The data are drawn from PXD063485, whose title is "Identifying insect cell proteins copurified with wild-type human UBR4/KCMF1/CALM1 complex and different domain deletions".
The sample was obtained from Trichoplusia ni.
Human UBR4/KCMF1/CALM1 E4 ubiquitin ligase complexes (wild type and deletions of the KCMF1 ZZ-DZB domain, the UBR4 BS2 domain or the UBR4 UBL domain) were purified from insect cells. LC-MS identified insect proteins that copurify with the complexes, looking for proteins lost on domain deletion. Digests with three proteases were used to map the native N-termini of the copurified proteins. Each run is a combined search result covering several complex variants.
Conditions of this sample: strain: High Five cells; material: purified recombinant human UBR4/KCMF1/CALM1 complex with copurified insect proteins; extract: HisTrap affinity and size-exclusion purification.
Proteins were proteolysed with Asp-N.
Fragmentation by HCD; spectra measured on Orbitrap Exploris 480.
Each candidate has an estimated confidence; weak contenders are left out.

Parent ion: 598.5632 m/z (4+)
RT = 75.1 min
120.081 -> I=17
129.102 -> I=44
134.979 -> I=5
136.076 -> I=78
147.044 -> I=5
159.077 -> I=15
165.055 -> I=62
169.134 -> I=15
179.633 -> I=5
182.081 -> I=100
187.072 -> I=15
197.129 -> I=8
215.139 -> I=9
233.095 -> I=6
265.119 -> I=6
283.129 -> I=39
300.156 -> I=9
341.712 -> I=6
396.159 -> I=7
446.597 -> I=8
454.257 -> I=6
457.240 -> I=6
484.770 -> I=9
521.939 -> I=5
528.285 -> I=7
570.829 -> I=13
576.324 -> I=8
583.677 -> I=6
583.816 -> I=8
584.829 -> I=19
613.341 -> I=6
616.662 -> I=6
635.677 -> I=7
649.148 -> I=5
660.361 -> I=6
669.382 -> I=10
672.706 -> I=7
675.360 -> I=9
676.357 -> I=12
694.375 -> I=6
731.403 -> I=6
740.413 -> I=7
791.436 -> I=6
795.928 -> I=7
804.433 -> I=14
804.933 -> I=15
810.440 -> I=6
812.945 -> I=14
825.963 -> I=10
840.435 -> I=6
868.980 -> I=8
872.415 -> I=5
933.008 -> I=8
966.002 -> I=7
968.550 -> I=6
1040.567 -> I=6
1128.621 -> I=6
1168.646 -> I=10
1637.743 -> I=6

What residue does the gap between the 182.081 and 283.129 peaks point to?
Observed 101.048, residue mass 101.048, matched to threonine (T).

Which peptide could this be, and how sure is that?
DAIQKHFKSLPVNEKEIMTY - 99%

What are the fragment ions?
imm(F) at 120.081 | imm(Y) at 136.076 | a2 at 159.077 | PV-CO internal at 169.134 | y1 at 182.081 | b2 at 187.072 | PV internal at 197.129 | MT internal at 233.095 | y2-H2O at 265.119 | y2 at 283.129 | b3 at 300.156 | y3-H2O at 396.159 | b8 2+ at 484.770 | b9 2+ at 528.285 | b10 2+ at 584.829 | b6-H2O at 675.360 | b13-NH3 2+ at 731.403 | b14 2+ at 804.433 | b14 2+ isotope at 804.933 | b7 at 840.435 | b16 2+ at 933.008 | b10 at 1168.646